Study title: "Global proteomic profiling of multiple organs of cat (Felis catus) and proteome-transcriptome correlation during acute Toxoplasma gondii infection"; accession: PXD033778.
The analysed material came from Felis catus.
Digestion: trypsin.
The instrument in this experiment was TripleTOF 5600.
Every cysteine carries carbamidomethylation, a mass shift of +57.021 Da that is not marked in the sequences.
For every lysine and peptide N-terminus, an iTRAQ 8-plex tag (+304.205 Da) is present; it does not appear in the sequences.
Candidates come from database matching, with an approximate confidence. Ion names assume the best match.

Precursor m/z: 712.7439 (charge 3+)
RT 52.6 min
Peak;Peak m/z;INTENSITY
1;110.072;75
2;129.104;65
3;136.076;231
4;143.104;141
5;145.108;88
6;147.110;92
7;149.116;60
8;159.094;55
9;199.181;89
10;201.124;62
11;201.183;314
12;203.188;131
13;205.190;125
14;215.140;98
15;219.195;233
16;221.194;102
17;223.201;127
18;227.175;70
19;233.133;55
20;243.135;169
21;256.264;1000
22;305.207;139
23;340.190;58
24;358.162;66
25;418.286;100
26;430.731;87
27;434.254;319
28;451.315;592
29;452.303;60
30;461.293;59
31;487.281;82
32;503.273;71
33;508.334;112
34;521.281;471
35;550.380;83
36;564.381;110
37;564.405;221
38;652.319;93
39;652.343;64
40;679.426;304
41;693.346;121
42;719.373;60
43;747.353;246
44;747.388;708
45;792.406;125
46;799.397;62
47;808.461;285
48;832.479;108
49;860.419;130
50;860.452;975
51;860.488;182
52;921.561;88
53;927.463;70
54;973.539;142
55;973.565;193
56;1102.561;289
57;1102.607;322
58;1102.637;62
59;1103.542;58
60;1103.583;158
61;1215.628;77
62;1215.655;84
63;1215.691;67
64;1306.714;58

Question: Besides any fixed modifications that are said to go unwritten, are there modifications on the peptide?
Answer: No reportable modification.

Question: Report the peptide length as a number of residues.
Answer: A total of 13 residues.

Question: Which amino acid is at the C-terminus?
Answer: K, lysine.

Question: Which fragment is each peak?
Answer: 451.315 -> y1 +K | 564.405 -> y2 +L | 679.426 -> y3 +D | 808.461 -> y4 +E | 921.561 -> y5 +I | 434.254 -> b1 +E | 521.281 -> b2 +S | 747.388 -> b4 +PE | 860.452 -> b5 +L | 973.539 -> b6 +L | 1102.607 -> b7 +E | 1215.691 -> b8 +L | 503.273 -> b2-H2O | 199.181 -> int. LL-CO | 215.140 -> int. EL-CO | 227.175 -> int. LL | 243.135 -> int. EL | 358.162 -> int. IED

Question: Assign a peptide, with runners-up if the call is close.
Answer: ESPELLELIEDLK, near certain, 99%